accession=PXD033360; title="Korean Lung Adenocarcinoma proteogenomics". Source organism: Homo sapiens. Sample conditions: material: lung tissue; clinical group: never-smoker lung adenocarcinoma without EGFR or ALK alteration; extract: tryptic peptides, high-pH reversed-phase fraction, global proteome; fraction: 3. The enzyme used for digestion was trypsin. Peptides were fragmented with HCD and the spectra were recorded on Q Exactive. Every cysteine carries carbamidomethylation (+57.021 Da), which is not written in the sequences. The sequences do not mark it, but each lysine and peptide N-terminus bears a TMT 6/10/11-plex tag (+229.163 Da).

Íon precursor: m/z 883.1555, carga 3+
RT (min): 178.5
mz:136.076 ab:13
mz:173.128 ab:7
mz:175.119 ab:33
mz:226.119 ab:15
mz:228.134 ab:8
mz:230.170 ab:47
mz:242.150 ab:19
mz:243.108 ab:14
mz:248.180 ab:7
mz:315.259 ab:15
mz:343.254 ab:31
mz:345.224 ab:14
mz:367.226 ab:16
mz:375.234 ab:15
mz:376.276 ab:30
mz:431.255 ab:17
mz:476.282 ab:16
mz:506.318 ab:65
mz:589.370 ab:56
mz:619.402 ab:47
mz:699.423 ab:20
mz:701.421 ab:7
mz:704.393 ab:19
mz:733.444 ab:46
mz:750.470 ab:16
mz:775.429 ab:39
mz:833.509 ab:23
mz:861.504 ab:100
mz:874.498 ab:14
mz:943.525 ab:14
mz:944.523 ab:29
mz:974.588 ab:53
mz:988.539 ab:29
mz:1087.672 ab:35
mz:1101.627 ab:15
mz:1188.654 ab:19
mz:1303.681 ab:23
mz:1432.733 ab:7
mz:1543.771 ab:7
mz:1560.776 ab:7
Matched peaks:
- 175.119: y1 +R
- 375.234: y3 +SL
- 476.282: y4 +T
- 589.370: y5 +L
- 704.393: y6 +D
- 775.429: y7 +A
- 874.498: y8 +V
- 988.539: y9 +N
- 1101.627: y10 +L
- 1188.654: y11 +S
- 1303.681: y12 +D
- 1432.733: y13 +E
- 1560.776: y14 +Q
- 343.254: b1 +I
- 506.318: b2 +Y
- 619.402: b3 +L
- 733.444: b4 +N
- 861.504: b5 +Q
- 974.588: b6 +L
- 1087.672: b7 +L
- 1543.771: y14-NH3
- 315.259: a1
- 833.509: a5
- 228.134: internal LN
- 242.150: internal QL
- 243.108: internal NQ
- 136.076: immonium Y
- 230.170: cleaved tag
Putative IDs:
* IYLNQLLQEDSLNVADLTSLR	almost certain, 99%
Formula: C114[13C]4H196N29[15N]O38
Monoisotopic mass: 2646.4431 Da
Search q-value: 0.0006
Species: Homo sapiens
Measured neutral mass: 2646.445 Da
Specificity: one end was not made by the enzyme